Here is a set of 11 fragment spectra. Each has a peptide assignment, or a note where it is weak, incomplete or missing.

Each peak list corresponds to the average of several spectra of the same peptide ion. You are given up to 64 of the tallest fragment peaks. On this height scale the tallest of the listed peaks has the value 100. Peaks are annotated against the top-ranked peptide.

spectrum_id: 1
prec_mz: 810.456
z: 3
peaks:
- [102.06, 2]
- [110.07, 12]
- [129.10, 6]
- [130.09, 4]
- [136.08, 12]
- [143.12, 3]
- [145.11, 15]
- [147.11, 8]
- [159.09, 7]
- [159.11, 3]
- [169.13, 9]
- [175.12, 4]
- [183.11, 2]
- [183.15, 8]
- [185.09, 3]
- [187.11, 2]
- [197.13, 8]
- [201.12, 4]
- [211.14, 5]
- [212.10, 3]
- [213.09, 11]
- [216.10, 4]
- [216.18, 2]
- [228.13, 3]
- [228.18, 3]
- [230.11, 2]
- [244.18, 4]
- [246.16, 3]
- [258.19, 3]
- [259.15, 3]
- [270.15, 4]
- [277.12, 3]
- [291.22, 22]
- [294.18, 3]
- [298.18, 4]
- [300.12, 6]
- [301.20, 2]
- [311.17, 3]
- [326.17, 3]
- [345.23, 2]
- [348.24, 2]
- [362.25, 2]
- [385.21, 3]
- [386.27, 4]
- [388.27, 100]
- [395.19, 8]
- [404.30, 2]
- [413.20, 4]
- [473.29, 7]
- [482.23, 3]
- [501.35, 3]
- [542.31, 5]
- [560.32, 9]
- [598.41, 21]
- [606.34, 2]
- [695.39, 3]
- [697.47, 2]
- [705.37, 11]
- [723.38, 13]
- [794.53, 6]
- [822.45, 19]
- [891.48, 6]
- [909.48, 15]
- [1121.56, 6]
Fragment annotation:
y_1 +K[iTRAQ4plex]	291.22
y_2 +P	388.27
y_3 +I	501.35
y_4 +P	598.41
y_5 +V	697.47
y_6 +P	794.53
b_1 +[iTRAQ4plex]-V	244.18
b_2 +T	345.23
b_3 +Q	473.29
b_4 +S	560.32
b_5 +Y	723.38
b_6 +V	822.45
b_7 +S	909.48
b_9 +PD	1121.56
b_4-H2O	542.31
b_5-H2O	705.37
b_7-H2O	891.48
a_1	216.18
a_5	695.39
internal VS-CO	159.11
internal PV-CO	169.13
internal IS-H2O	183.11
internal PI-CO	183.15
internal SP	185.09
internal VS	187.11
internal PV	197.13
internal IS	201.12
internal PI	211.14
internal NP	212.10
internal PD	213.09
internal QS	216.10
internal TQ	230.11
internal PVP	294.18
internal SPD	300.12
internal NPV	311.17
internal PDI	326.17
internal SPDI	413.20
imm Y	136.08
tag ion	145.11
What it could be:
1. [iTRAQ4plex]-VTQSYVSPDISVTNPVPIPK[iTRAQ4plex] (0.99)
Mods: an iTRAQ 4-plex tag on the N-terminus and an iTRAQ 4-plex tag on K20 | Calculated mass: 2428.3457 Da | Intensity explained: 78% | Source protein: Falstatin (ICP, Q8I333) | Location: 316-335

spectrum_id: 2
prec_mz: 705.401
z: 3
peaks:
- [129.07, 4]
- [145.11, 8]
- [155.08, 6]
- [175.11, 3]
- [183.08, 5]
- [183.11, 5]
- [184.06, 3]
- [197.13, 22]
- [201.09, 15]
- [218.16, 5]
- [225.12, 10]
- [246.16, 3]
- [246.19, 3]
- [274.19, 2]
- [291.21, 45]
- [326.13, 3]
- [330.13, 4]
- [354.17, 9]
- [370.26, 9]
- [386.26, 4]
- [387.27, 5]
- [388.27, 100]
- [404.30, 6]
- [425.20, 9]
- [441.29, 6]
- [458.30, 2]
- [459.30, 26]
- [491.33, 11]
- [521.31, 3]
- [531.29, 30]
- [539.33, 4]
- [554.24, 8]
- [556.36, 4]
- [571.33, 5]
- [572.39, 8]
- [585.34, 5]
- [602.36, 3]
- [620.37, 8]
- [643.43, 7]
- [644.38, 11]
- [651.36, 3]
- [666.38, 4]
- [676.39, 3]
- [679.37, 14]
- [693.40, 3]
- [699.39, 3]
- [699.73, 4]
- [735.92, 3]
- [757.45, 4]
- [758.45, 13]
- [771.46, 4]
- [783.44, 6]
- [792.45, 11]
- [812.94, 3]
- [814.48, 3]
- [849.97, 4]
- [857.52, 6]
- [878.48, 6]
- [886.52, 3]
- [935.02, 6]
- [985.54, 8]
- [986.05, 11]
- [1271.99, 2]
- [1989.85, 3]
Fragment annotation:
y_1 +K[iTRAQ4plex]	291.21
y_2 +I	404.30
y_3 +S	491.33
y_4 +E	620.37
y_5 +Y	783.44
y_7²⁺ +NK[iTRAQ4plex]	585.34
y_9²⁺ +GM	679.37
y_10²⁺ +L	735.92
y_11²⁺ +L	792.45
y_12²⁺ +D	849.97
y_13²⁺ +G	878.48
y_14²⁺ +L	935.02
b_1 +[iTRAQ4plex]-T	246.16
b_4 +LGD	531.29
b_5 +L	644.38
b_6 +L	757.45
b_7 +G	814.48
b_10²⁺ +MNK[iTRAQ4plex]	666.38
y_1-NH3	274.19
y_2-NH3	387.27
y_4-H2O	602.36
a_1	218.16
a_3	388.27
p-H2O³⁺	699.39
p-NH3³⁺	699.73
tag ion	145.11
What it could be:
1. [iTRAQ4plex]-TLGDLLGMNK[iTRAQ4plex]YESIK[iTRAQ4plex] (0.99)
Mods: an iTRAQ 4-plex tag on the N-terminus, an iTRAQ 4-plex tag on K10 and an iTRAQ 4-plex tag on K15 | Calculated mass: 2113.1818 Da | Intensity explained: 56%

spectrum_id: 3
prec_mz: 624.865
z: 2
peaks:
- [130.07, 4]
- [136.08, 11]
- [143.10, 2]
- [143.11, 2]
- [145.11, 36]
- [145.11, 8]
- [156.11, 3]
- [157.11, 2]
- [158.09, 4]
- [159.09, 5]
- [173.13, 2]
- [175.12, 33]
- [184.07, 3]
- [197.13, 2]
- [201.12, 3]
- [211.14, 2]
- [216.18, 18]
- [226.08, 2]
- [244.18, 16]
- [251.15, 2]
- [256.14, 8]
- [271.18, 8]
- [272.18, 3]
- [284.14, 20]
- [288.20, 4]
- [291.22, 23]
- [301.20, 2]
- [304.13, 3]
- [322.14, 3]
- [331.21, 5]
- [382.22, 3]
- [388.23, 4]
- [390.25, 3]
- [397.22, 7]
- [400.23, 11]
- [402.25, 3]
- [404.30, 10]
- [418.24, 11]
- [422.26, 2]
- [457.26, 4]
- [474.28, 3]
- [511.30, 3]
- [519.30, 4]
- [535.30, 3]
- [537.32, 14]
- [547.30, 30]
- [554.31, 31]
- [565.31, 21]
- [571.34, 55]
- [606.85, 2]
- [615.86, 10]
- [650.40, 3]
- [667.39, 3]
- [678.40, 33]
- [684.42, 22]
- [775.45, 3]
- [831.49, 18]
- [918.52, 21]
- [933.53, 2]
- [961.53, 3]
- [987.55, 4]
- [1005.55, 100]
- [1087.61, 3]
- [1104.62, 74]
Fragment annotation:
y_1 +R	175.12
y_2 +I	288.20
y_3 +W	474.28
y_4 +P	571.34
y_5 +L	684.42
y_6 +F	831.49
y_7 +S	918.52
y_8 +S	1005.55
b_1 +[iTRAQ4plex]-V	244.18
b_2 +S	331.21
b_3 +S	418.24
b_4 +F	565.31
b_5 +L	678.40
b_6 +P	775.45
b_7 +W	961.53
y_1-H2O	157.11
y_1-NH3	158.09
y_2-NH3	271.18
y_3-NH3	457.26
y_4-NH3	554.31
y_5-NH3	667.39
y_8-H2O	987.55
b_3-H2O	400.23
b_4-H2O	547.30
a_1	216.18
a_3	390.25
a_4	537.32
a_5	650.40
a_7	933.53
p-H2O²⁺	615.86
internal LP	211.14
internal PW-CO	256.14
internal PW	284.14
internal SSF-H2O	304.13
internal SSF	322.14
internal LPW	397.22
imm W	159.09
tag ion	145.11
y_2-NH3 isotope	272.18
What it could be:
1. [iTRAQ4plex]-VSSFLPWIR (0.99)
Mods: an iTRAQ 4-plex tag on the N-terminus | Calculated mass: 1247.7148 Da | Intensity explained: 77%

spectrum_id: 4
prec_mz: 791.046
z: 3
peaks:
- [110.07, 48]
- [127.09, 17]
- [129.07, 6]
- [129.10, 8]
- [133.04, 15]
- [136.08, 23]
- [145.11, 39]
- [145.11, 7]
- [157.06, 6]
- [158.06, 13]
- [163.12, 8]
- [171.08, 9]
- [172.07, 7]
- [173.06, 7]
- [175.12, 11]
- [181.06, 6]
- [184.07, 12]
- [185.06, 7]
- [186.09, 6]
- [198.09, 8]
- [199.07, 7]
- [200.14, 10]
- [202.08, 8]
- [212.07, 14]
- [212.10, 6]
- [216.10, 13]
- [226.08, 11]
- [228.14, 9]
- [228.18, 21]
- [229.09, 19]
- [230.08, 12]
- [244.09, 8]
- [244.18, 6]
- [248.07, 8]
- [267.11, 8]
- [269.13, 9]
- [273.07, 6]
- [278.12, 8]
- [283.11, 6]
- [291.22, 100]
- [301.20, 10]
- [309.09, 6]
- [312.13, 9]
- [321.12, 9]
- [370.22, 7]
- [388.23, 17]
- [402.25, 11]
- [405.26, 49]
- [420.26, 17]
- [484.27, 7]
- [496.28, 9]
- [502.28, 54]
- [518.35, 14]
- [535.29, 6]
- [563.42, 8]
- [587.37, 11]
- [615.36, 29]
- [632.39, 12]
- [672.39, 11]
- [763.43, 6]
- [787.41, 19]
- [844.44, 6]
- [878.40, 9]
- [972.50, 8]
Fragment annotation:
y_1 +K[iTRAQ4plex]	291.22
y_2 +N	405.26
y_3 +I	518.35
y_4 +N	632.39
y_5 +M	763.43
b_1 +[iTRAQ4plex]-V	244.18
b_2 +G	301.20
b_3 +S	388.23
b_4 +N	502.28
b_5 +I	615.36
b_6 +G	672.39
b_7 +D	787.41
b_8 +G	844.44
b_9 +Q	972.50
b_3-H2O	370.22
b_4-H2O	484.27
a_5	587.37
internal GDG	230.08
imm C(cam)	133.04
tag ion	145.11
What it could be:
1. [iTRAQ4plex]-VGSNIGDGQNTSSSC[Carbamidomethyl]MNINK[iTRAQ4plex] (0.99)
Mods: an iTRAQ 4-plex tag on the N-terminus, carbamidomethylation on C15 and an iTRAQ 4-plex tag on K20 | Calculated mass: 2370.1147 Da | Intensity explained: 48%

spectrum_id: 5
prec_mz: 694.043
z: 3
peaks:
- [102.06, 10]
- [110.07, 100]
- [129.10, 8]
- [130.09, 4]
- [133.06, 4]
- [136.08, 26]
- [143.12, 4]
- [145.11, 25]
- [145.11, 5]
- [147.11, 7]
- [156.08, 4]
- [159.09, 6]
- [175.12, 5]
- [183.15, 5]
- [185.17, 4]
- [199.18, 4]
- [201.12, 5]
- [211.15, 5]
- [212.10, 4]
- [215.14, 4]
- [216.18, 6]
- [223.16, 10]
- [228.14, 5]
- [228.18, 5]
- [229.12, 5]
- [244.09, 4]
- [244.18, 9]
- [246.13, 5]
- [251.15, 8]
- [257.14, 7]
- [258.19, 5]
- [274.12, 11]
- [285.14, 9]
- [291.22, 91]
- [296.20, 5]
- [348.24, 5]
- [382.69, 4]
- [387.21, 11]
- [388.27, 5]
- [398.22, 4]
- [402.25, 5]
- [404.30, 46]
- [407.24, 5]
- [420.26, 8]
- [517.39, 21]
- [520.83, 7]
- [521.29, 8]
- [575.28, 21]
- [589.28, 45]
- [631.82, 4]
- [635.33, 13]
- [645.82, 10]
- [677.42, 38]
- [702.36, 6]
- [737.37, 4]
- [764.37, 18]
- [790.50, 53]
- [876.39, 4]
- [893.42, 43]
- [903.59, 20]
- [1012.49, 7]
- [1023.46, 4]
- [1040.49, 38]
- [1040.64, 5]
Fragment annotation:
y_1 +K[iTRAQ4plex]	291.22
y_2 +L	404.30
y_3 +L	517.39
y_4 +C[Carbamidomethyl]	677.42
y_5 +L	790.50
y_6 +I	903.59
y_7 +H	1040.64
y_7²⁺	520.83
b_1 +[iTRAQ4plex]-V	244.18
b_2 +Y	407.24
b_3 +N	521.29
b_4 +N	635.33
b_5 +E	764.37
b_6 +E	893.42
b_7 +F	1040.49
b_8²⁺ +H	589.28
b_9²⁺ +I	645.82
b_10²⁺ +L	702.36
b_6-NH3	876.39
b_7-NH3	1023.46
a_1	216.18
a_7	1012.49
internal HI-CO	223.16
internal NE	244.09
internal LC[Carbamidomethyl]-CO	246.13
internal HI	251.15
internal FH-CO	257.14
internal LC[Carbamidomethyl]	274.12
internal FH	285.14
internal ILC[Carbamidomethyl]	387.21
internal FHI	398.22
imm E	102.06
imm H	110.07
imm Y	136.08
tag ion	145.11
What it could be:
1. [iTRAQ4plex]-VYNNEEFHILC[Carbamidomethyl]LLK[iTRAQ4plex] (0.99)
Mods: an iTRAQ 4-plex tag on the N-terminus, carbamidomethylation on C11 and an iTRAQ 4-plex tag on K14 | Calculated mass: 2079.1067 Da | Intensity explained: 82%

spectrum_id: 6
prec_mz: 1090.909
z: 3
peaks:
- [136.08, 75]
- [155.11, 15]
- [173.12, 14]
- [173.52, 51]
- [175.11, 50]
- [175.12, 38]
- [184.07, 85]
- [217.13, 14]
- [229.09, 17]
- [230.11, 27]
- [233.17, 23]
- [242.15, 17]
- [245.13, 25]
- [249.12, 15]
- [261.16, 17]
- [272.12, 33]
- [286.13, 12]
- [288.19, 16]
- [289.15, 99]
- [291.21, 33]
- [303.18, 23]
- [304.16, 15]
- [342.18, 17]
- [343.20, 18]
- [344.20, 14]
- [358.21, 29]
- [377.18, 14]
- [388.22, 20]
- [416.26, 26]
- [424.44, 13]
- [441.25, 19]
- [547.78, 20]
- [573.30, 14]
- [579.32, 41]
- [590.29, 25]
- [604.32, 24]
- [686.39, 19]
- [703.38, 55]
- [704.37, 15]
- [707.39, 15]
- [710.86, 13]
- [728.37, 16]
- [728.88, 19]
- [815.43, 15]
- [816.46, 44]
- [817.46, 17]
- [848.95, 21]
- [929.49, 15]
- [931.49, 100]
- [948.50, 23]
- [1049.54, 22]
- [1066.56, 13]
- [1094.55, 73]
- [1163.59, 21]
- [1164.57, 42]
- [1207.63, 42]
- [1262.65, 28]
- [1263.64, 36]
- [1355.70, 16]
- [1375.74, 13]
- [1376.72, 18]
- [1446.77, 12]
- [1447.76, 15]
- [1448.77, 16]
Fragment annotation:
y_1 +R	175.12
y_2 +Q	303.18
y_3 +I	416.26
y_4 +Y	579.32
y_5 +Q	707.39
y_9	1163.59
y_10 +V	1262.65
y_11 +I	1375.74
y_12 +A	1446.77
b_4	590.29
b_5 +L	703.38
b_6 +L	816.46
b_7 +D	931.49
b_8 +Y	1094.55
b_9 +L	1207.63
a_8	1066.56
internal NNL	342.18
internal TQL	343.20
internal FTQ	377.18
internal QLQA	441.25
imm Y	136.08
b_5 isotope	704.37
b_6 isotope	817.46
y_10 isotope	1263.64
y_12 isotope	1447.76
y_12 2nd isotope	1448.77
What it could be:
1. [iTRAQ4plex]-TSQELLDYLFTQLQAIVDNNLQYIQR (0.99)
Mods: an iTRAQ 4-plex tag on the N-terminus | Calculated mass: 3269.7054 Da | Intensity explained: 46% | Source protein: Protein SEY1 homolog (SEY1, Q8ILT5) | Location: 368-393

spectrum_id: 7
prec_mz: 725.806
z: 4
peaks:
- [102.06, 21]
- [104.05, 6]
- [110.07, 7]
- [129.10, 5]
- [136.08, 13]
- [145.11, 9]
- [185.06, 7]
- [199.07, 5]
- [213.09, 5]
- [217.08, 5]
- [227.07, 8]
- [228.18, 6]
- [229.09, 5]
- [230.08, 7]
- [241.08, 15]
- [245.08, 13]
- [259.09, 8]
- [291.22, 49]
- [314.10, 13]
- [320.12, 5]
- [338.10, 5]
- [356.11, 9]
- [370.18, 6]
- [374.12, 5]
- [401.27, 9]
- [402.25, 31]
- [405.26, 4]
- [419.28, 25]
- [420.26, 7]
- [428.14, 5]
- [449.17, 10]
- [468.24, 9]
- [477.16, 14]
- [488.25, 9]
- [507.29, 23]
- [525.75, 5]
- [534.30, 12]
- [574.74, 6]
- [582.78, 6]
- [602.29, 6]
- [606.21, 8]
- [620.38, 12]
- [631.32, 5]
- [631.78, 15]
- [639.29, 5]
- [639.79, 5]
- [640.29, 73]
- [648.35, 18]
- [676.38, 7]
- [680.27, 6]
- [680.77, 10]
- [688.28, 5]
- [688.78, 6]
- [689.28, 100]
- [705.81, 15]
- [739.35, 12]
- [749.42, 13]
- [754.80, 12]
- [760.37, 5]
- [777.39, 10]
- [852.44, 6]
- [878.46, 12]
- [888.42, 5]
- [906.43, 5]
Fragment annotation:
y_1 +K[iTRAQ4plex]	291.22
y_2 +Q	419.28
y_3 +D	534.30
y_4 +N	648.35
y_5 +E	777.39
y_6 +E	906.43
b_3 +[iTRAQ4plex]-VED	488.25
b_4 +N	602.29
b_5 +H	739.35
b_5²⁺	370.18
b_6 +L	852.44
b_8²⁺ +T[Phospho]D	574.74
b_10²⁺ +ND	689.28
b_11²⁺ +M	754.80
y_2-H2O	401.27
y_2-NH3	402.25
y_4-NH3	631.32
y_5-NH3	760.37
y_6-H2O	888.42
b_7-H3PO4²⁺	468.24
b_8-H3PO4²⁺	525.75
b_9-H3PO4²⁺	582.78
b_10-H2O²⁺	680.27
b_10-NH3²⁺	680.77
b_11-H3PO4²⁺	705.81
internal ED-CO	217.08
internal ED-H2O	227.07
internal DN	230.08
internal EE-H2O	241.08
internal ED	245.08
internal EE	259.09
internal EED-H2O	356.11
internal EED	374.12
imm E	102.06
imm M	104.05
imm H	110.07
tag ion	145.11
What it could be:
1. [iTRAQ4plex]-VEDNHLT[Phospho]DNDMIEEDEENDQK[iTRAQ4plex] (0.99)
Mods: an iTRAQ 4-plex tag on the N-terminus, phosphorylation on T7 and an iTRAQ 4-plex tag on K21 | Calculated mass: 2899.1946 Da | Intensity explained: 63%

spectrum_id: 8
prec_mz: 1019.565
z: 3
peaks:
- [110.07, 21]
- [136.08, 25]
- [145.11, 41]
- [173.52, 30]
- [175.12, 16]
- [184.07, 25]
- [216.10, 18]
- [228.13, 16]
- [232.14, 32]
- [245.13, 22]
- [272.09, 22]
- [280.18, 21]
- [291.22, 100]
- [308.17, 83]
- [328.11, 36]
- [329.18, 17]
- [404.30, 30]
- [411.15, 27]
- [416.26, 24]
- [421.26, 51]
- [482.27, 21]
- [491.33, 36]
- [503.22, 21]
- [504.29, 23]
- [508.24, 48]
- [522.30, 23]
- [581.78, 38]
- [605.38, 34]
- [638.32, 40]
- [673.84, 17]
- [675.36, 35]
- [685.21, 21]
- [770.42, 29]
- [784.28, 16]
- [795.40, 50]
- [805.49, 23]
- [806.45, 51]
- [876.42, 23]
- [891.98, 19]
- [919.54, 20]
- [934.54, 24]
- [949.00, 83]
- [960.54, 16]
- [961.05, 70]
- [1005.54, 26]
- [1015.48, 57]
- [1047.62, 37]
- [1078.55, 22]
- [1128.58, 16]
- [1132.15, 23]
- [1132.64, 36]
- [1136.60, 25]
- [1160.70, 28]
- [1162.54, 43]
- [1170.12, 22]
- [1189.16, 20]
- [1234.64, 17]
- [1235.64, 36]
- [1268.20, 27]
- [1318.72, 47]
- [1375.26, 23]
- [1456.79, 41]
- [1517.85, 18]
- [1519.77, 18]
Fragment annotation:
y_1 +K[iTRAQ4plex]	291.22
y_2 +I	404.30
y_3 +S	491.33
y_4 +N	605.38
y_6 +SI	805.49
y_7 +E	934.54
y_8 +L	1047.62
y_9 +I	1160.70
y_12 +LED	1517.85
y_14²⁺ +MK[iTRAQ4plex]	961.05
y_18²⁺	1189.16
y_20²⁺ +GT	1268.20
y_21²⁺ +T	1318.72
y_22²⁺ +I	1375.26
b_1 +[iTRAQ4plex]-Y	308.17
b_2 +I	421.26
b_3 +T	522.30
b_6 +GTD	795.40
b_9 +ILD	1136.60
b_11²⁺ +MK[iTRAQ4plex]	770.42
b_14²⁺ +LED	949.00
b_15²⁺ +I	1005.54
b_18²⁺ +LES	1170.12
b_3-H2O	504.29
a_1	280.18
internal IN	228.13
imm Y	136.08
tag ion	145.11
What it could be:
1. [iTRAQ4plex]-YITGTDILDMK[iTRAQ4plex]LEDILESINSIK[iTRAQ4plex] (0.99)
Mods: an iTRAQ 4-plex tag on the N-terminus, an iTRAQ 4-plex tag on K11 and an iTRAQ 4-plex tag on K23 | Calculated mass: 3055.6728 Da | Intensity explained: 51%

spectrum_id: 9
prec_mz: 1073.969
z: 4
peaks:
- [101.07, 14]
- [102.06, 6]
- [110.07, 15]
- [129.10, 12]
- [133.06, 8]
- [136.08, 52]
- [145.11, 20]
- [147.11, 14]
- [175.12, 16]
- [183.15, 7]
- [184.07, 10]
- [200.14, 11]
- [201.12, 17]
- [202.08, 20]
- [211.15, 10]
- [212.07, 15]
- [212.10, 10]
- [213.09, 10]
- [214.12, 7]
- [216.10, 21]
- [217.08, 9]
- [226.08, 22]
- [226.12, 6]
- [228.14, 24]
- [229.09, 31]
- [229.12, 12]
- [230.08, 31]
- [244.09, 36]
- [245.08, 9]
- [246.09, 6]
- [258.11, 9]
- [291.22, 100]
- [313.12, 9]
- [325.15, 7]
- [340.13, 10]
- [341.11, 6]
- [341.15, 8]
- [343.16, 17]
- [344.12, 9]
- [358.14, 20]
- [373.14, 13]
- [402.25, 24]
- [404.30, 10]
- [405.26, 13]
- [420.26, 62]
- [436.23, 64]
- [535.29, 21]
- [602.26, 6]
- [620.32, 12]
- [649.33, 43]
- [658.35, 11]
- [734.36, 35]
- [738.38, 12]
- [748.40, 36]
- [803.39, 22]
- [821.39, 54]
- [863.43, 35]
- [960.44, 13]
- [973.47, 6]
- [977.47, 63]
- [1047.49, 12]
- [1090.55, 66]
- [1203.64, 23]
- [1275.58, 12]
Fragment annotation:
y_1 +K[iTRAQ4plex]	291.22
y_2 +E	420.26
y_3 +D	535.29
y_4 +N	649.33
y_5 +V	748.40
y_6 +D	863.43
y_7 +N	977.47
y_8 +I	1090.55
y_9 +I	1203.64
b_2 +[iTRAQ4plex]-YQ	436.23
b_4 +PS	620.32
b_5 +N	734.36
b_6 +S	821.39
b_8 +PE	1047.49
b_10 +NN	1275.58
y_2-H2O	402.25
y_7-NH3	960.44
b_6-H2O	803.39
internal SN-H2O	184.07
internal IN-CO	200.14
internal DI-CO	201.12
internal SN	202.08
internal VN	214.12
internal EN-CO	216.10
internal DT	217.08
internal EN-H2O	226.08
internal QP	226.12
internal IN	228.14
internal NN	229.09
internal DI	229.12
internal ND	230.08
internal EN	244.09
internal DE	245.08
internal MN	246.09
internal ENN-H2O	340.13
internal PEN	341.15
internal DIN	343.16
internal ENN	358.14
internal PENNF	602.26
imm Q	101.07
imm E	102.06
imm Y	136.08
tag ion	145.11
What it could be:
1. [iTRAQ4plex]-YQPSNSPENNFNDMNNMDTDINENM[Oxidation]IINDVNDEK[iTRAQ4plex] (0.60)
2. [iTRAQ4plex]-YQPSNSPENNFNDM[Oxidation]NNMDTDINENMIINDVNDEK[iTRAQ4plex] (0.15)
3. [iTRAQ4plex]-YQPSNSPENNFNDMNNM[Oxidation]DTDINENMIINDVNDEK[iTRAQ4plex] (0.15)
The site of the modification is ambiguous.

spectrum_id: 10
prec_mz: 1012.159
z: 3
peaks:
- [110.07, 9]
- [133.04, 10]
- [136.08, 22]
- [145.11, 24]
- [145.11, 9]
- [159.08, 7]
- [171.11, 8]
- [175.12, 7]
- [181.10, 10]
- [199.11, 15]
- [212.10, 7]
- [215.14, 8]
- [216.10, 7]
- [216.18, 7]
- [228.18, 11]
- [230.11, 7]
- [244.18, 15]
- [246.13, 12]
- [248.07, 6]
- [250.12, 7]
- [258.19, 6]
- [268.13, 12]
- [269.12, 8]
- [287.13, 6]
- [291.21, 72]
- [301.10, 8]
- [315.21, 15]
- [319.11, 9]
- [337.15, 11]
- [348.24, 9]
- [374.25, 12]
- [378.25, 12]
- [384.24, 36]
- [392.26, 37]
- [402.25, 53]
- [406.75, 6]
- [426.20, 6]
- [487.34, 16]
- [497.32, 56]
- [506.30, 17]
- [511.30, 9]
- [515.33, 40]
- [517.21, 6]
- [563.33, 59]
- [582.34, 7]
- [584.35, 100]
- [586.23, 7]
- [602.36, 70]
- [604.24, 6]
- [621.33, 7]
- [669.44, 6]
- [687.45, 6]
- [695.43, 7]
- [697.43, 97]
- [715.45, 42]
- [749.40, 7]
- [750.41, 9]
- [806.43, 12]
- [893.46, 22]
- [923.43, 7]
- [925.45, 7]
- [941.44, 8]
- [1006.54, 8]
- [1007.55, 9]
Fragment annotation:
y_1 +K[iTRAQ4plex]	291.21
y_2 +T	392.26
y_3 +N	506.30
y_4 +G	563.33
y_5 +W	749.40
y_6 +G	806.43
y_7 +S	893.46
y_8 +I	1006.54
b_1 +[iTRAQ4plex]-V	244.18
b_2 +A	315.21
b_3 +S	402.25
b_4 +I	515.33
b_5 +S	602.36
b_6 +L	715.45
b_3-H2O	384.24
b_4-H2O	497.32
b_5-H2O	584.35
b_6-H2O	697.43
a_1	216.18
a_3	374.25
a_4	487.34
a_6	687.45
internal AS	159.08
internal PT-CO	171.11
internal PT-H2O	181.10
internal PT	199.11
internal TQ-H2O	212.10
internal NT	216.10
internal TQ	230.11
internal GTQ-H2O	269.12
internal GTQ	287.13
internal C[Carbamidomethyl]AS-H2O	301.10
internal C[Carbamidomethyl]AS	319.11
imm C(cam)	133.04
tag ion	145.11
y_8 isotope	1007.55
What it could be:
1. [iTRAQ4plex]-VASISLPTS[Phospho]C[Carbamidomethyl]ASAGTQC[Carbamidomethyl]LISGWGNTK[iTRAQ4plex] (0.55)
2. [iTRAQ4plex]-VASISLPT[Phospho]SC[Carbamidomethyl]ASAGTQC[Carbamidomethyl]LISGWGNTK[iTRAQ4plex] (0.35)
3. [iTRAQ4plex]-VASISLPTSC[Carbamidomethyl]AS[Phospho]AGTQC[Carbamidomethyl]LISGWGNTK[iTRAQ4plex] (0.10)
The site of the modification is ambiguous.

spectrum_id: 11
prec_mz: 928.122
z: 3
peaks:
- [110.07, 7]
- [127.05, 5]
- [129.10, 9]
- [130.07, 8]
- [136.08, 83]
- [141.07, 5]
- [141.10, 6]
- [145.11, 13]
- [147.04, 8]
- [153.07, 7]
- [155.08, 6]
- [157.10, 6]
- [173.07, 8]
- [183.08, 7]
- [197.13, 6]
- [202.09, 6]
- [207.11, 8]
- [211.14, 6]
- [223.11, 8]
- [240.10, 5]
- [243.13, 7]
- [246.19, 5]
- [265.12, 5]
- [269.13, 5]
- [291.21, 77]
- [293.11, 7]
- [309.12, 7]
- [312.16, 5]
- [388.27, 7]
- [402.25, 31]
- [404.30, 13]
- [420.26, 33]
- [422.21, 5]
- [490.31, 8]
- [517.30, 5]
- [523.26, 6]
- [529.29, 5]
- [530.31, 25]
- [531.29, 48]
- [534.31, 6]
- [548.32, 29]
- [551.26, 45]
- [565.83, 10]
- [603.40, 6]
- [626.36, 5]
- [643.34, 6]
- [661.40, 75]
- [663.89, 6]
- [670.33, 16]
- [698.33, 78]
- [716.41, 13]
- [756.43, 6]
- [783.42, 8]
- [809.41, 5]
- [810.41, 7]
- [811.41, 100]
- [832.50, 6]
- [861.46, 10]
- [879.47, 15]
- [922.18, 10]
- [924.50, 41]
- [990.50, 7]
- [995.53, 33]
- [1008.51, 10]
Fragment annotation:
y_1 +K[iTRAQ4plex]	291.21
y_2 +E	420.26
y_3 +Q	548.32
y_4 +I	661.40
b_2 +[iTRAQ4plex]-YN	422.21
b_3 +E	551.26
b_4 +F	698.33
b_5 +L	811.41
b_6 +L	924.50
b_7 +A	995.53
y_2-H2O	402.25
y_3-H2O	530.31
y_3-NH3	531.29
a_3	523.26
a_4	670.33
a_5	783.42
internal LE	243.13
internal YE-CO	265.12
internal YE	293.11
imm Y	136.08
tag ion	145.11
What it could be:
1. [iTRAQ4plex]-YNEFLLAYEAGDM[Oxidation]LEW[Oxidation]IQEK[iTRAQ4plex] (0.99)
Mods: an iTRAQ 4-plex tag on the N-terminus, oxidation on M13, oxidation on W16 and an iTRAQ 4-plex tag on K20 | Calculated mass: 2781.3451 Da | Intensity explained: 71%

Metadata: The sample analysed here came from Plasmodium falciparum. Peptide fragmentation: HCD.